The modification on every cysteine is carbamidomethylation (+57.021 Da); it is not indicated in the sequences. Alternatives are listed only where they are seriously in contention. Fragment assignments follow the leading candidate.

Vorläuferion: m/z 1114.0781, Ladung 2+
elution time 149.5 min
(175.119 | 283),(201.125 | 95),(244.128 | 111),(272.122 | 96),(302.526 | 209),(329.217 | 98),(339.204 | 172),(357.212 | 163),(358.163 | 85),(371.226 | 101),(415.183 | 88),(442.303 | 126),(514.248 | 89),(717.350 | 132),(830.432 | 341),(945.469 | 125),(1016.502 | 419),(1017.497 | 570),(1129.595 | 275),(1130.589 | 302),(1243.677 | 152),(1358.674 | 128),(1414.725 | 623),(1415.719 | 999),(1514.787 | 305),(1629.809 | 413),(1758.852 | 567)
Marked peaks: 175.119 y1, 717.350 y6, 830.432 y7, 945.469 y8, 1016.502 y9, 1129.595 y10, 1414.725 y13, 201.125 b2, 357.212 b4, 339.204 b4-H2O, 329.217 a4, 244.128 internal-SVG, 358.163 internal-IED, 415.183 internal-GIED, 1415.719 y13 isotope
Likeliest peptide: LSVGIEDVGDLIADLEQGLDR
How sure: 0.90
Chemical formula: C95H159N25O36 | Calculated mass: 2226.1380 Da | Error: +1.7 ppm | Intensity explained: 57% | Cleavages seen: 9 of 20 | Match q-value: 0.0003 | Precursor neutral mass: 2226.142 Da | Residues the ladder does not order: L1-S2, V3-G4, I5-V8, G9-L11, E16-D20

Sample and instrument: The sample was sourced from Microbacterium sp. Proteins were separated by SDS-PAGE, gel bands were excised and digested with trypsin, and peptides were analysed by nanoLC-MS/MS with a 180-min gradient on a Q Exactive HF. Sample conditions: strain: HG3. The digest was prepared with trypsin. Note that the instrument was Q Exactive HF.